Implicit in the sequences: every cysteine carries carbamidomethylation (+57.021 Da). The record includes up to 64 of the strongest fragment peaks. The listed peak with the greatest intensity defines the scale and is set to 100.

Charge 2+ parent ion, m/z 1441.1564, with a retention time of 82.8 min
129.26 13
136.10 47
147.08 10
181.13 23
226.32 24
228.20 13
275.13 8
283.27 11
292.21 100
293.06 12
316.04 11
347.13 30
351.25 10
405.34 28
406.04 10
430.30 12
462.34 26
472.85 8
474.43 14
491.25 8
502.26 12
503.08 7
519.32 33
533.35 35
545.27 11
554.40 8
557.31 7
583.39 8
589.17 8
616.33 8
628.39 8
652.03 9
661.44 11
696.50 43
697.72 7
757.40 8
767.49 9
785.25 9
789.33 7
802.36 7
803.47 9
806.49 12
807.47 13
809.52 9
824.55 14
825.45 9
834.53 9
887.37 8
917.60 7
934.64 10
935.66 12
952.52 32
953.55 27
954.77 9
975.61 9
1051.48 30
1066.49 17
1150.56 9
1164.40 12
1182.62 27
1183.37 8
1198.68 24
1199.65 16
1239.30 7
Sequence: YQINPQGM[+15.9949]DTSSMDVFVQQYADTVK [medium, 65%] or YQINPQGMDTSSM[+15.9949]DVFVQQYADTVK [very low, 30%]
Assigned peaks (top candidate): 129.26 (y(1)-18), 147.08 (y(1)), 228.20 (y(2)-18), 275.13 (b(2)-17), 292.21 (b(2)), 405.34 (b(3)), 462.34 (y(4)), 491.25 (a(4)), 502.26 (b(4)-17), 519.32 (b(4)), 533.35 (y(5)), 616.33 (b(5)), 696.50 (y(6)), 806.49 (y(7)-18), 807.47 (y(7)-17), 824.55 (y(7)), 825.45 (y(7) 13C), 952.52 (y(8)), 1051.48 (y(9)), 1198.68 (y(10)), 1199.65 (y(10) 13C), 1239.30 (y(22)(2+))

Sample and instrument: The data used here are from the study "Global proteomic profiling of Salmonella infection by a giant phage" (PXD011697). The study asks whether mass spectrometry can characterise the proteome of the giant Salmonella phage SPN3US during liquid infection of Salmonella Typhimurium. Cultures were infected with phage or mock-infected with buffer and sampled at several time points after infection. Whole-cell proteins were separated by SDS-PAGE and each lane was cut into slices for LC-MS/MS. The sample: organism: Salmonella enterica serovar Typhimurium; material: cells; medium: M9CA medium with glucose. Digestion enzyme: trypsin. The instrument used was Orbitrap Fusion Lumos. The fragment scans are low resolution (about ±0.5 m/z).